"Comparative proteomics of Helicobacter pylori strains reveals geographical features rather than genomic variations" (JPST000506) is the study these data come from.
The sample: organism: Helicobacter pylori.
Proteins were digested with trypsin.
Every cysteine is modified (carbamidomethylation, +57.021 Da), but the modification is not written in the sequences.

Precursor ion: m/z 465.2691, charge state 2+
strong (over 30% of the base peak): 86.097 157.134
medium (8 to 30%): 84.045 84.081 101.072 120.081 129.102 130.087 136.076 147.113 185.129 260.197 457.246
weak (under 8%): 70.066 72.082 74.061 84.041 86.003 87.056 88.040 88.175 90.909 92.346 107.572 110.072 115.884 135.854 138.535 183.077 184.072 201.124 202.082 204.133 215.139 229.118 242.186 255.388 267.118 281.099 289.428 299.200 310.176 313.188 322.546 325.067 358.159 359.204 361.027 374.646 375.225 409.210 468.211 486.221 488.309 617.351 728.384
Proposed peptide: LAQELDIK (75%) or LAQELDLK (20%)
Precursor neutral mass: 928.524 Da
Interpreted peaks for the leading candidate: 84.045 [imm. E-H2O], 84.081 [imm. K-NH3], 86.097 [imm. L/I], 88.040 [imm. D], 101.072 [imm. Q], 129.102 [y1-H2O], 130.087 [y1-NH3], 147.113 [y1], 157.134 [a2], 185.129 [b2], 201.124 [int. LD-CO], 229.118 [int. LD], 242.186 [y2-H2O], 260.197 [y2], 313.188 [b3], 358.159 [int. ELD], 375.225 [y3], 486.221 [int. QELD], 488.309 [y4], 617.351 [y5], 728.384 [y6-NH3]